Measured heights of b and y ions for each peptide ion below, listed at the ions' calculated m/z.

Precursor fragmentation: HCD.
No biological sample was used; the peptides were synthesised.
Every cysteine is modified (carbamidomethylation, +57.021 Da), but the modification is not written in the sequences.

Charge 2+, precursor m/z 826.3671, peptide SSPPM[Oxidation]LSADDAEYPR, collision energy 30
175.119; 5 (y1),
272.124; 2 (b3),
272.172; 25 (y2),
369.177; 4 (b4),
435.235; 40 (y3),
564.278; 3 (y4),
629.296; 12 (b6),
635.315; 47 (y5),
642.282; 7 (y11^2),
690.809; 83 (y12^2),
716.328; 6 (b7),
739.335; 999 (y13^2),
750.342; 34 (y6),
782.851; 7 (y14^2),
865.369; 26 (y7),
936.406; 41 (y8),
1023.438; 88 (y9),
1136.522; 40 (y10),
1283.557; 12 (y11),
1380.610; 52 (y12),
1477.663; 3 (y13)

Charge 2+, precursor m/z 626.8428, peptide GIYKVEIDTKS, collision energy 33
106.050; 25 (y1),
171.113; 306 (b2),
234.145; 640 (y2),
334.176; 276 (b3),
335.193; 999 (y3),
450.219; 251 (y4),
459.750; 8 (b8^2),
460.258; 207 (y8^2),
462.271; 169 (b4),
510.274; 12 (b9^2),
541.790; 336 (y9^2),
561.340; 634 (b5),
563.304; 206 (y5),
574.322; 29 (b10^2),
690.382; 403 (b6),
692.346; 301 (y6),
791.415; 555 (y7),
803.466; 234 (b7),
918.493; 405 (b8),
919.509; 442 (y8),
1019.541; 182 (b9),
1082.573; 242 (y9)

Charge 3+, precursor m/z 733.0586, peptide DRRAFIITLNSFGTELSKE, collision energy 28
148.060; 266 (y1),
276.155; 303 (y2),
363.187; 243 (y3),
436.759; 54 (b7^2),
476.271; 94 (y4),
487.283; 37 (b8^2),
543.825; 87 (b9^2),
600.846; 114 (b10^2),
644.362; 125 (b11^2),
717.896; 124 (b12^2),
746.407; 113 (b13^2),
763.383; 119 (y7),
796.931; 72 (b14^2),
861.452; 999 (b15^2),
885.470; 62 (y16^2),
917.994; 749 (b16^2),
961.510; 997 (b17^2),
1025.558; 179 (b18^2)

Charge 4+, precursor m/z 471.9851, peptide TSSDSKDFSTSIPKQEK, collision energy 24
147.113; 86 (y1),
189.087; 212 (b2),
315.184; 170 (y5^2),
361.154; 14 (b7^2),
391.146; 52 (b4),
404.214; 15 (y3),
465.766; 24 (y8^2),
498.931; 398 (y13^3),
509.282; 86 (y9^2),
537.262; 62 (b15^3),
537.274; 62 (y14^3),
566.284; 999 (y15^3),
580.276; 28 (b16^3),
582.817; 52 (y10^2),
595.295; 740 (y16^3),
629.362; 278 (y5),
640.330; 88 (y11^2),
955.400; 23 (b9)

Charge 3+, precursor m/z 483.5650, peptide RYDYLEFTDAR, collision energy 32
175.119; 105 (y1),
231.619; 18 (y4^2),
246.156; 841 (y2),
305.153; 34 (y5^2),
320.172; 20 (b2),
361.183; 201 (y3),
435.199; 776 (b3),
462.231; 350 (y4),
565.262; 10 (y9^2),
598.262; 999 (b4),
609.299; 536 (y5),
711.346; 414 (b5),
738.342; 344 (y6),
840.389; 355 (b6),
851.426; 14 (y7),
987.457; 17 (b7)

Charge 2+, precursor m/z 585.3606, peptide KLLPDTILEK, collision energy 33
147.113; 224 (y1),
242.186; 204 (b2),
276.155; 176 (y2),
334.703; 3 (b6^2),
355.270; 468 (b3),
389.239; 333 (y3),
391.245; 7 (b7^2),
408.229; 156 (y7^2),
452.323; 4 (b4),
464.771; 56 (y8^2),
502.324; 75 (y4),
512.308; 173 (b9^2),
567.350; 33 (b5),
603.371; 188 (y5),
668.398; 65 (b6),
718.398; 72 (y6),
781.482; 99 (b7),
815.451; 999 (y7),
894.566; 46 (b8),
928.535; 415 (y8),
1023.608; 32 (b9),
1041.619; 168 (y9)

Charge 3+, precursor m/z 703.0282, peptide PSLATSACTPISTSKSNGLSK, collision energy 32
147.113; 263 (y1),
185.092; 615 (b2),
234.145; 511 (y2),
298.176; 585 (b3),
347.229; 90 (y3),
369.213; 291 (b4),
504.770; 117 (y10^2),
518.293; 70 (y5),
605.325; 241 (y6),
609.838; 538 (y12^2),
660.362; 247 (y13^2),
740.377; 229 (y14^2),
775.896; 158 (y15^2),
819.412; 354 (y16^2),
820.452; 210 (y8),
869.936; 397 (y17^2),
889.408; 191 (b9),
905.454; 412 (y18^2),
921.500; 286 (y9),
961.996; 211 (y19^2),
1005.512; 638 (y20^2),
1008.532; 769 (y10),
1218.669; 999 (y12),
1319.717; 141 (y13)

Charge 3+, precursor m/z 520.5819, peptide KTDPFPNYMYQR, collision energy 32
175.119; 241 (y1),
230.150; 19 (b2),
233.624; 34 (y3^2),
303.178; 144 (y2),
343.679; 18 (b6^2),
345.177; 163 (b3),
380.676; 9 (y5^2),
400.701; 11 (b7^2),
442.230; 195 (b4),
466.241; 999 (y3),
482.232; 17 (b8^2),
486.224; 116 (y7^2),
589.298; 630 (b5),
597.281; 548 (y4),
686.351; 12 (b6),
760.345; 349 (y5),
800.394; 257 (b7),
874.388; 230 (y6),
963.457; 63 (b8),
971.440; 152 (y7),
1094.498; 10 (b9)

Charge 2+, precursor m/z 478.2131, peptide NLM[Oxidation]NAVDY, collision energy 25
182.081; 999 (y1),
297.108; 924 (y2),
560.250; 647 (b5),
659.318; 235 (b6),
774.345; 189 (b7)

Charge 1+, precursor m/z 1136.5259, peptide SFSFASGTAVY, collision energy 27
182.081; 45 (y1),
235.108; 503 (b2),
281.150; 193 (y2),
322.140; 435 (b3),
352.187; 42 (y3),
510.256; 63 (y5),
540.245; 999 (b5),
597.288; 388 (y6),
627.277; 441 (b6),
668.325; 226 (y7),
684.299; 336 (b7),
785.346; 709 (b8),
815.393; 77 (y8),
856.384; 994 (b9),
902.425; 49 (y9),
955.452; 610 (b10)

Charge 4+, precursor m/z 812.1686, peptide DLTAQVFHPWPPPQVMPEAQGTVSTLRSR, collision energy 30
175.119; 106 (y1),
229.118; 343 (b2),
330.166; 175 (b3),
467.920; 61 (y13^3),
529.262; 52 (b5),
588.328; 89 (y11^2),
619.660; 164 (y17^3),
628.330; 98 (b6),
646.825; 114 (b11^2),
652.011; 669 (y18^3),
684.362; 999 (y19^3),
695.351; 65 (b12^2),
701.376; 770 (y13^2),
766.896; 266 (y14^2),
775.398; 81 (b7),
807.907; 86 (b14^2),
816.430; 295 (y15^2),
824.425; 86 (y22^3),
880.460; 128 (y16^2),
906.471; 145 (y24^3),
912.457; 93 (b8),
928.986; 710 (y17^2),
949.157; 139 (y25^3),
972.836; 278 (y26^3),
977.512; 460 (y18^2),
1006.519; 644 (y27^3),
1026.039; 395 (y19^2),
1167.605; 465 (y21^2),
1195.589; 312 (b10)